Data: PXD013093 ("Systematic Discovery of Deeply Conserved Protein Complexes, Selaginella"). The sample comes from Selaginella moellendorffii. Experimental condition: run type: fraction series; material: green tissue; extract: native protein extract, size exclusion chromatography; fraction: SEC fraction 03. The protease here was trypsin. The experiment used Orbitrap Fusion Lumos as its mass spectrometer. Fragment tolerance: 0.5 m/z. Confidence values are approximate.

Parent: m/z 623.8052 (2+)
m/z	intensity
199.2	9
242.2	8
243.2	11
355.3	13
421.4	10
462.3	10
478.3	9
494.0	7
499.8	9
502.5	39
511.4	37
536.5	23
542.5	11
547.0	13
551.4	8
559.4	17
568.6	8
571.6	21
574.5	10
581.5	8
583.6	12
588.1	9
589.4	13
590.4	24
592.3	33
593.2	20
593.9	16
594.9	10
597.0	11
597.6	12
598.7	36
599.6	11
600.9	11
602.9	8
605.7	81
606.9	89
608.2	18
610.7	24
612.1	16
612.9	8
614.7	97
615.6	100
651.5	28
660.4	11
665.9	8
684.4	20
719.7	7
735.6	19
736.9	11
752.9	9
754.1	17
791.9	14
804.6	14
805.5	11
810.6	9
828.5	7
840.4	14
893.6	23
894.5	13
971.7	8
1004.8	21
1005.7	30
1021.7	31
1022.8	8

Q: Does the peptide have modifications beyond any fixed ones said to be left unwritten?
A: None.

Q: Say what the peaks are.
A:
- y4, 462.3
- y8, 804.6
- y10 +AE, 1004.8
- b2 +NQ, 243.2
- b6, 571.6
- b7 +L, 684.4
- y10-H2O++, 494.0
- precursor-H2O++, 614.7

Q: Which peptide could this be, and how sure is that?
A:
- NQAEGALTEASR (90%)

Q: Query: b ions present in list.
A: b2, b6 and b7.

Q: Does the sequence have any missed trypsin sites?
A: None present.

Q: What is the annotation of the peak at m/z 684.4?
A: m/z 684.4 is labelled b7, which refers to the first 7 residues (NQAEGAL), charge 1+.

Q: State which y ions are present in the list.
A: y4, y8 and y10.